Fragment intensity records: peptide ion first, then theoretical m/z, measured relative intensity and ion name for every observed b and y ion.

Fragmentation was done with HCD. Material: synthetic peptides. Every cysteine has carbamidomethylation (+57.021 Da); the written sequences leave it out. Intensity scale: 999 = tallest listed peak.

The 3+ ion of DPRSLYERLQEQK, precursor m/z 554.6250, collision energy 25
147.113:723 "y1"
275.171:999 "y2"
401.233:183 "y6++"
547.285:151 "y8++"
645.357:305 "y5"
694.352:538 "b11++"
758.381:228 "b12++"

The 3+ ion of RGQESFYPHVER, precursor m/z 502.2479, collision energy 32
175.119:187 "y1"
214.130:15 "b2"
236.119:34 "b4++"
270.648:348 "y4++"
279.635:62 "b5++"
304.162:80 "y2"
319.174:824 "y5++"
342.188:46 "b3"
353.169:9 "b6++"
400.706:62 "y6++"
403.230:319 "y3"
434.701:13 "b7++"
471.231:139 "b4"
474.240:5 "y7++"
483.227:8 "b8++"
517.756:6 "y8++"
540.289:354 "y4"
551.757:36 "b9++"
558.263:356 "b5"
601.291:6 "b10++"
637.342:999 "y5"
646.307:8 "y10++"
665.812:7 "b11++"
674.818:7 "y11++"
705.331:628 "b6"
800.405:79 "y6"
868.395:238 "b7"
947.473:18 "y7"
965.448:3 "b8"
1034.505:6 "y8"
1163.548:2 "y9"

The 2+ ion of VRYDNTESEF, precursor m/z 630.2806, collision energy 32
166.086:999 "y1"
256.177:134 "b2"
375.182:54 "b6++"
534.267:306 "b4"
648.310:199 "b5"
749.358:362 "b6"
878.400:834 "b7"
965.432:373 "b8"
1094.475:505 "b9"

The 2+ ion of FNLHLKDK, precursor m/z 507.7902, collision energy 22
147.113:469 "y1"
262.119:802 "b2"
262.140:200 "y2"
375.203:240 "b3"
377.235:199 "y6++"
390.235:232 "y3"
434.256:479 "y7++"
503.319:484 "y4"
512.262:363 "b4"
625.346:351 "b5"
640.378:761 "y5"
753.462:999 "y6"
867.505:121 "y7"
868.468:544 "b7"

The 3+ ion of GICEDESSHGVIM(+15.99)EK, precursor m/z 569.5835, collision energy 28
147.113:45 "y1"
171.113:113 "b2"
276.155:30 "y2"
331.143:54 "b3"
415.215:22 "y7++"
423.191:47 "y3"
502.247:53 "y9++"
536.275:60 "y4"
566.769:66 "y10++"
624.282:270 "y11++"
635.343:19 "y5"
688.804:278 "y12++"
692.365:94 "y6"
768.819:999 "y13++"
829.424:38 "y7"
916.456:21 "y8"
1003.488:30 "y9"
1132.530:11 "y10"
1247.557:21 "y11"

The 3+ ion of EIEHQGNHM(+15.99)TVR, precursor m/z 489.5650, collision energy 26
175.119:100 "y1"
243.134:162 "b2"
261.639:9 "y4++"
274.187:50 "y2"
330.168:202 "y5++"
372.177:23 "b3"
375.235:213 "y3"
387.190:32 "y6++"
415.701:199 "y7++"
473.212:113 "b8++"
479.730:229 "y8++"
509.235:33 "b4"
522.270:247 "y4"
546.730:57 "b9++"
548.259:634 "y9++"
597.254:13 "b10++"
612.781:999 "y10++"
637.294:26 "b5"
646.788:20 "b11++"
659.329:39 "y5"
669.323:74 "y11++"
694.315:20 "b6"
808.358:52 "b7"
830.394:59 "y7"
958.452:50 "y8"